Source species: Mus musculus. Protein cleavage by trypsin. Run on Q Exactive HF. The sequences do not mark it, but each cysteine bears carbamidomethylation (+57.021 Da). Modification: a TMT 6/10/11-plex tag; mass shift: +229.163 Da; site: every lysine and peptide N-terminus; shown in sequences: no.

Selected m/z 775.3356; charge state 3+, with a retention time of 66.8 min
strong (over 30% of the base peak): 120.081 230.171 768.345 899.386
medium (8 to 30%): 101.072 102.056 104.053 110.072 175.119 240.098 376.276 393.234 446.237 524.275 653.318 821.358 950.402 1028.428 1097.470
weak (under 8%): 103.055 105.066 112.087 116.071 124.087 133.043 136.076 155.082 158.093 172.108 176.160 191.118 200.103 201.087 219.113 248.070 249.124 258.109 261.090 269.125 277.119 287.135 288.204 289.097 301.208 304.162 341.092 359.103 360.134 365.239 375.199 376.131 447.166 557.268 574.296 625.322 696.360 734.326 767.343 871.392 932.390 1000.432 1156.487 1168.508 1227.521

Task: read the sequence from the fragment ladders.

Precursor neutral mass is 2322.985 Da (m/z 775.3356, charge state 3+).

y ladder from the C-terminus, baseline water + proton = 19.018:
y1 175.119: +156.101 = R
y2 304.162: +129.043 = E
y3 375.199: +71.037 = A
y4 446.237: +71.038 = A
y5 574.296: +128.059 = Q
y6 734.326: +160.030 = C(+57.02)
y7 821.358: +87.032 = S
y8 950.402: +129.044 = E
y9 1097.470: +147.068 = F
y10 1168.508: +71.038 = A
Delta (MH+ - last y): 1155.48 = a gap that this step does not resolve

b ions: N-terminus first, starting mass one proton (1.007):
b1 393.234: +392.227 = Y with the terminal +229.16
b2 524.275: +131.041 = M
b3 653.318: +129.043 = E
b4 768.345: +115.027 = D
b5 899.386: +131.041 = M
b6 1028.428: +129.042 = E
b7 1156.487: +128.059 = Q
b8 1227.521: +71.034 = A

Record: peptide YMEDMEQAFESCQAAER, matched; mass 2322.976 Da, calculated.

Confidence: secure, 99%
Fragment matches:
101.072,imm(Q)
102.056,imm(E)
104.053,imm(M)
112.087,imm(R-NH3)
120.081,imm(F)
133.043,imm(C(cam))
136.076,imm(Y)
158.093,y1-NH3
172.108,int QA-CO
175.119,y1
191.118,int AF-CO
200.103,int QA
201.087,int AE
219.113,int AF
230.171,tag ion
240.098,int EQ-H2O
248.070,int SC
249.124,int FE-CO
258.109,int EQ
261.090,int ME
277.119,int FE
287.135,y2-NH3
289.097,int CQ
304.162,y2
360.134,int CQA
365.239,a1
375.199,y3
376.131,int SCQ
393.234,b1
446.237,y4
447.166,int SCQA
524.275,b2
557.268,y5-NH3
574.296,y5
625.322,a3
653.318,b3
734.326,y6
768.345,b4
821.358,y7
871.392,a5
899.386,b5
932.390,y8-H2O
950.402,y8
1000.432,a6
1028.428,b6
1097.470,y9
1156.487,b7
1168.508,y10
1227.521,b8